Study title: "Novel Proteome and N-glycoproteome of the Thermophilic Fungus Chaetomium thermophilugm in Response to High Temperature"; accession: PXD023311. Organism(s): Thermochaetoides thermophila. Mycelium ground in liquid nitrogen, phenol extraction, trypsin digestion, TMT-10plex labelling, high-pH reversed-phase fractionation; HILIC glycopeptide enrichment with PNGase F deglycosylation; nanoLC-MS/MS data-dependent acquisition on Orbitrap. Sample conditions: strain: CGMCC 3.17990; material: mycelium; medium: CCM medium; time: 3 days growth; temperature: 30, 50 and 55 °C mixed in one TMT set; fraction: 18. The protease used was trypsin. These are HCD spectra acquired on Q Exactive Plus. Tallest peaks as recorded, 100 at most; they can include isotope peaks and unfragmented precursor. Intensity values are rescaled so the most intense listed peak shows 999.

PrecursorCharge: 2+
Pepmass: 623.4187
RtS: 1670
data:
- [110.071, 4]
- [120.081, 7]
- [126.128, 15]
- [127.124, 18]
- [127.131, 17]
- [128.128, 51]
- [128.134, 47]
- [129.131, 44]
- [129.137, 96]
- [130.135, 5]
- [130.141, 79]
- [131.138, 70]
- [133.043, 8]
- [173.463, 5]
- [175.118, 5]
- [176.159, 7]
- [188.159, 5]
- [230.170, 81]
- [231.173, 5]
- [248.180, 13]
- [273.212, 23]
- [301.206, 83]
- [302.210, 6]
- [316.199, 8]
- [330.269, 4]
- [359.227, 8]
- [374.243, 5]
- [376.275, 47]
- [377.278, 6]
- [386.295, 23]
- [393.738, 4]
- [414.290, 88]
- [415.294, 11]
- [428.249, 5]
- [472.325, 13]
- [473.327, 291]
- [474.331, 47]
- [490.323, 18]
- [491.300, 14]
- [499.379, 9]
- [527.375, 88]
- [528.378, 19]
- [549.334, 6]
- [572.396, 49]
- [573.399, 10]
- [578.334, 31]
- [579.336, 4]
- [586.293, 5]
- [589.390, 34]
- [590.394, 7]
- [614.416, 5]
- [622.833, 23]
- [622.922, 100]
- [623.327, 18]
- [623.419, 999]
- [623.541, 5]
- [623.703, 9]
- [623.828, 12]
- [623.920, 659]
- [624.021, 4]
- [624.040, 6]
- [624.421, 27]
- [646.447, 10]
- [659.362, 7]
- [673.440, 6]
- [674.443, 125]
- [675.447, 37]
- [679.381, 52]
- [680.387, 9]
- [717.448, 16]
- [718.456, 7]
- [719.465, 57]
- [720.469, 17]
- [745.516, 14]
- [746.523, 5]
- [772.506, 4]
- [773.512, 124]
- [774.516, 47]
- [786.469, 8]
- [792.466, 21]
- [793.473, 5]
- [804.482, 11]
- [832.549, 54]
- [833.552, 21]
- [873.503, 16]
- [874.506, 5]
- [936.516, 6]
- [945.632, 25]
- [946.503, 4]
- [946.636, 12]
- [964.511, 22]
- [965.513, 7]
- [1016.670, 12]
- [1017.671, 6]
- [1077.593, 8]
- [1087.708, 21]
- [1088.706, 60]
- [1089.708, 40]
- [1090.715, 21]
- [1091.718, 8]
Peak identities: [(120.081, "Imm-F"), (126.128, "tag reporter"), (127.124, "tag reporter"), (127.131, "tag reporter"), (128.128, "tag reporter"), (128.134, "tag reporter"), (129.131, "tag reporter"), (129.137, "tag reporter"), (130.135, "tag reporter"), (130.141, "tag reporter"), (131.138, "tag reporter"), (230.170, "tag ion"), (231.173, "tag ion isotope"), (273.212, "a1"), (301.206, "b1"), (302.210, "b1 isotope"), (374.243, "int. ILF"), (376.275, "y1"), (377.278, "y1 isotope"), (386.295, "a2"), (414.290, "b2"), (415.294, "b2 isotope"), (473.327, "y2"), (474.331, "y2 isotope"), (499.379, "a3"), (527.375, "b3"), (528.378, "b3 isotope"), (572.396, "y3"), (573.399, "y3 isotope"), (614.416, "parent-H2O^2+"), (623.419, "parent^2+"), (646.447, "a4"), (674.443, "b4"), (675.447, "b4 isotope"), (719.465, "y4"), (720.469, "y4 isotope"), (745.516, "a5"), (746.523, "a5 isotope"), (773.512, "b5"), (774.516, "b5 isotope"), (832.549, "y5"), (833.552, "y5 isotope"), (945.632, "y6"), (946.636, "y6 isotope")]
Best match: (tmt)-AILFVPK(tmt)
Reliability: 99%
PTMs: a TMT 6/10/11-plex tag on the N-terminus and a TMT 6/10/11-plex tag on K7 | Molecular formula: C56[13C]8H106N10[15N]2O12 | Calculated mass: 1244.8262 Da | Precursor error: -2.7 ppm | Explained intensity: 67% | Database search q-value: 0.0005 | Protein: Heat shock protein hsp90-like protein (CTHT_0068330, G0SH15) | Location: 320-326 | Neutral mass: 1244.823 Da | Order not shown by the fragments: none